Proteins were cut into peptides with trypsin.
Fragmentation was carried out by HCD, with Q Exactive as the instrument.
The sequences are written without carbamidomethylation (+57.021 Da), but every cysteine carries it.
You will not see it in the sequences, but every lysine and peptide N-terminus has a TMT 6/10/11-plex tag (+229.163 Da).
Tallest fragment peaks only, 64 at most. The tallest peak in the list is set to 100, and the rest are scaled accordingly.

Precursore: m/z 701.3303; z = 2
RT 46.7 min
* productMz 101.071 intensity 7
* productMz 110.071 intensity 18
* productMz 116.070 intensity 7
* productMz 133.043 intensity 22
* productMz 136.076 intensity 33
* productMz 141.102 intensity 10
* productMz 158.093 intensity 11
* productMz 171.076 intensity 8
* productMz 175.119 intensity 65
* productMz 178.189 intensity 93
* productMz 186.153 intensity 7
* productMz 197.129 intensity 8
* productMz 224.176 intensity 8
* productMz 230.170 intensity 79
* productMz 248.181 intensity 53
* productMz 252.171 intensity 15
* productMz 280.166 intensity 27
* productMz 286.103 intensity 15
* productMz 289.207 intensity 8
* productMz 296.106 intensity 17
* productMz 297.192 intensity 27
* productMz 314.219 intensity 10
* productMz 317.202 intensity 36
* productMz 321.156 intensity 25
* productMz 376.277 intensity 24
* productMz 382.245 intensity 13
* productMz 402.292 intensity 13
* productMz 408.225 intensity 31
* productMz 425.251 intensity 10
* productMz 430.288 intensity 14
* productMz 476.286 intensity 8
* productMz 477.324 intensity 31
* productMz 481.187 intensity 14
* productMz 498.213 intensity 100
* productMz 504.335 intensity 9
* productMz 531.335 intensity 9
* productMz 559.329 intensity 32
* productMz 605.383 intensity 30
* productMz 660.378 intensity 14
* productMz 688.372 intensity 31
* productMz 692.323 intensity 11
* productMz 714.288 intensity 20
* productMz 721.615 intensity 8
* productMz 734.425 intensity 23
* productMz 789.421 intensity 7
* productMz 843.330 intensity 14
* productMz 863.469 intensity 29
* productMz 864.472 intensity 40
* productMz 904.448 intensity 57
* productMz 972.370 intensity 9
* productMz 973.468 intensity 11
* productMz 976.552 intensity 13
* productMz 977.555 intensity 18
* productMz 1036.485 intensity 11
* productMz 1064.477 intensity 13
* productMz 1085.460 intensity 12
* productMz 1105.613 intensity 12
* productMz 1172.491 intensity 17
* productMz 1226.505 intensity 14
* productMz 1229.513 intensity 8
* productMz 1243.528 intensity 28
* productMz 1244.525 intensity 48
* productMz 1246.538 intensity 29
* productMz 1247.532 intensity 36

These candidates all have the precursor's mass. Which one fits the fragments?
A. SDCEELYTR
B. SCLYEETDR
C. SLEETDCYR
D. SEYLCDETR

It is C, SLEETDCYR. For the b and y ions, the match counts are 3 for A, 3 for B, 13 for C and 3 for D.

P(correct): 99%
Peak annotations: 133.04 is immonium C(cam) | 136.08 is immonium Y | 158.09 is y1-NH3+ | 175.12 is y1+ | 230.17 is intact tag | 289.21 is a1+ | 317.20 is b1+ | 321.16 is y2-NH3+ | 402.29 is a2+ | 430.29 is b2+ | 481.19 is y3-NH3+ | 498.21 is y3+ | 531.34 is a3+ | 559.33 is b3+ | 660.38 is a4+ | 688.37 is b4+ | 692.32 is parent-H2O++ | 714.29 is y5+ | 789.42 is b5+ | 843.33 is y6+ | 904.45 is b6+ | 972.37 is y7+ | 1036.49 is a7+ | 1064.48 is b7+ | 1085.46 is y8+